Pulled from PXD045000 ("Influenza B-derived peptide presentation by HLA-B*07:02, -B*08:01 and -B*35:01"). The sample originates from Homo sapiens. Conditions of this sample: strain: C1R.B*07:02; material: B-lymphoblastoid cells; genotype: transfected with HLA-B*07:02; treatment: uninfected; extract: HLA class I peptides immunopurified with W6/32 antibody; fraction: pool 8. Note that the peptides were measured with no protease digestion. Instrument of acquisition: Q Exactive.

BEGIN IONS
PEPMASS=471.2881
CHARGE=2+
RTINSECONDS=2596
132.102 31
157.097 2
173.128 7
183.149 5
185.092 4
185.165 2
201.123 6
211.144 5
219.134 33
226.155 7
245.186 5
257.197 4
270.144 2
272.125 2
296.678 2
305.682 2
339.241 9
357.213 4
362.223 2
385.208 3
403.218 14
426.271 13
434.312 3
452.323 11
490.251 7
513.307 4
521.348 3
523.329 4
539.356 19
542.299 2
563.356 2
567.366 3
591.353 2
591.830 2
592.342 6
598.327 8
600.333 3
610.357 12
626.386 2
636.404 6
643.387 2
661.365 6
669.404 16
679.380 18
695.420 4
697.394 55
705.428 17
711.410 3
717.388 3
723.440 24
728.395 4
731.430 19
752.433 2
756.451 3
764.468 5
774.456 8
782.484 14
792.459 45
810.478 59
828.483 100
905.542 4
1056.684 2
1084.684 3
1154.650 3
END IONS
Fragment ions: 132.10 y1 +L | 219.13 y2 +S | 403.22 y4 +PS | 490.25 y5 +S | 731.43 y7 +KI | 828.48 y8 +P | 211.14 b2 +LP | 339.24 b3 +K | 452.32 b4 +I | 539.36 b5 +S | 636.40 b6 +P | 723.44 b7 +S | 362.22 b7 2+ | 810.48 b8 +S | 201.12 y2-H2O | 385.21 y4-H2O | 357.21 y7-H2O 2+ | 434.31 b4-H2O | 521.35 b5-H2O | 705.43 b7-H2O | 792.46 b8-H2O | 183.15 a2 | 157.10 SP-CO internal | 185.09 SP internal | 226.16 PK internal | 272.13 SPS internal | 426.27 PKIS internal | 610.36 PKISPS internal
First choice: LPKISPSSL
Confidence: near certain
Mods: none; Chemical formula: C43H76N10O13; Calculated monoisotopic mass: 940.5593 Da; Mass error: +2.5 ppm; Intensity explained: 68%; Cleavages seen: 8 of 8; Protein's organism: Homo sapiens; Neutral mass: 940.562 Da; Residues whose order the peaks leave open: none